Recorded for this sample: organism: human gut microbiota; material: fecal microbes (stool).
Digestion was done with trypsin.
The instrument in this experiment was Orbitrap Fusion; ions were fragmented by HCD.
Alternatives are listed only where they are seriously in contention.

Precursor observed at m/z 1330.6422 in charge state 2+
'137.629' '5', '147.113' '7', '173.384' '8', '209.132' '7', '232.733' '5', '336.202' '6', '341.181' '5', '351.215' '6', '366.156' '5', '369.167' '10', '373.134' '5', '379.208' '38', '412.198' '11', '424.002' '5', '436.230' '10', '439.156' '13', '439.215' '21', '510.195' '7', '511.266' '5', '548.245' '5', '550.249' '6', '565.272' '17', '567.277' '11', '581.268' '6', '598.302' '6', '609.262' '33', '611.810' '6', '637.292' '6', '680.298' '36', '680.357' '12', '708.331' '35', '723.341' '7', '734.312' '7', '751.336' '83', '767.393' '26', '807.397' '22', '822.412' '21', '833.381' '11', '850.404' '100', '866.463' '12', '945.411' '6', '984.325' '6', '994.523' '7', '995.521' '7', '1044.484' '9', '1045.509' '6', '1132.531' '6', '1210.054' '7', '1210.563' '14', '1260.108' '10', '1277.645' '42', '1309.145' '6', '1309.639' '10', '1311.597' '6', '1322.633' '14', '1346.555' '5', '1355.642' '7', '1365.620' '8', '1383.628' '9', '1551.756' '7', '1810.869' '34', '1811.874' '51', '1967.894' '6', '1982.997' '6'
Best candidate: [Carbamyl]-VVHGEDAVPYSWPWQVSLQYEK
Reliability: fairly high
Other contenders: none close
Elemental formula: C124H174N30O36 | Precursor mass error: -0.3 ppm | Matched intensity: 66% | Bond coverage: 14 of 21 | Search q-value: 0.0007 | Neutral mass: 2659.270 Da | Residues whose order the peaks leave open: V1-H3, P9-W12, P13-W14, Y20-E21
Annotated peaks: y_1 = 147.113; y_3 = 439.215; y_4 = 567.277; y_5 = 680.357; y_6 = 767.393; y_7 = 866.463; y_8 = 994.523; y_10 = 1277.645; y_14 = 1810.869; b_3 = 379.208; b_4 = 436.230; b_5 = 565.272; b_6 = 680.298; b_7 = 751.336; b_8 = 850.404; b_12 = 1383.628; y_4-17 = 550.249; y_19-18^2 = 1132.531; b_12-18 = 1365.620; a_3 = 351.215; a_7 = 723.341; a_8 = 822.412; a_12 = 1355.642; GEDA internal = 373.134; PWQ internal = 412.198; HGED internal = 439.156; PWQV internal = 511.266; PWQVS internal = 598.302; y_8 M+1 = 995.521; y_14 M+1 = 1811.874